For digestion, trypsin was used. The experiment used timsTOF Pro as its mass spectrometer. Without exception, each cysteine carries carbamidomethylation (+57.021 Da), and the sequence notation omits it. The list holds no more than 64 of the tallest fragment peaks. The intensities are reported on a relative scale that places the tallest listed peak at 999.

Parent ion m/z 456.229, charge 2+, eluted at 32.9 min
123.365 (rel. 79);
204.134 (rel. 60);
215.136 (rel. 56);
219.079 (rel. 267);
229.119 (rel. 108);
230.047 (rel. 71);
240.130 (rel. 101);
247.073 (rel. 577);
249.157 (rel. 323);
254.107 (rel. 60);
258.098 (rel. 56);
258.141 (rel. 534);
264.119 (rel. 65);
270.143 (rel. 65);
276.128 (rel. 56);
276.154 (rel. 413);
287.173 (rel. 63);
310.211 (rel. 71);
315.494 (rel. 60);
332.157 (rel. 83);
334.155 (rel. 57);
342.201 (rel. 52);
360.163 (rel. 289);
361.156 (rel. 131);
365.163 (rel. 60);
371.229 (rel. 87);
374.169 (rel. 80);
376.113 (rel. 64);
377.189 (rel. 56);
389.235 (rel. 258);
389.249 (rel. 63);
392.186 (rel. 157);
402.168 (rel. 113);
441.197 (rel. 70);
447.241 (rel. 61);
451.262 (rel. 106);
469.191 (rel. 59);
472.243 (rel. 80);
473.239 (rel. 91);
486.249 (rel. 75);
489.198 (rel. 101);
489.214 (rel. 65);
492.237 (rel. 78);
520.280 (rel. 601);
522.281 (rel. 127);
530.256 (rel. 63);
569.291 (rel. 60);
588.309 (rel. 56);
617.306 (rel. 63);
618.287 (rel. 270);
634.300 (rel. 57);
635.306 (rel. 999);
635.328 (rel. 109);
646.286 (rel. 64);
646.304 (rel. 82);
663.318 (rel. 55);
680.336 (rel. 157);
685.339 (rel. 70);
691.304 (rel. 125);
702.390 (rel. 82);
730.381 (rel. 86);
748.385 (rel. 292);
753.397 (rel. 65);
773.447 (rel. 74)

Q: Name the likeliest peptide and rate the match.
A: YIDMIEK
Estimated confidence: fairly confident

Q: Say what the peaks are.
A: int DM-CO 219.079, int ID 229.119, int DM 247.073, a2 249.157, y2-H2O 258.141, y2 276.154, y3-H2O 371.229, b3-H2O 374.169, y3 389.235, b3 392.186, int IDMI 473.239, int DMIE 489.198, y4 520.280, y5-H2O 617.306, b5-H2O 618.287, y5 635.306, y6-H2O 730.381, y6 748.385

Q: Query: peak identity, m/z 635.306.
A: The ion observed at m/z 635.306 is y5. It represents the last 5 residues (DMIEK), charge 1+.

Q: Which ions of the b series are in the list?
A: b3.

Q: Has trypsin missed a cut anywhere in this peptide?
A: Missed cleavages: none.

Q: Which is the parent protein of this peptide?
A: Serotransferrin (LOC113115492, A0A6P6R004, Carassius auratus), residues 646 to 652; number of other genes with the same peptide: 3.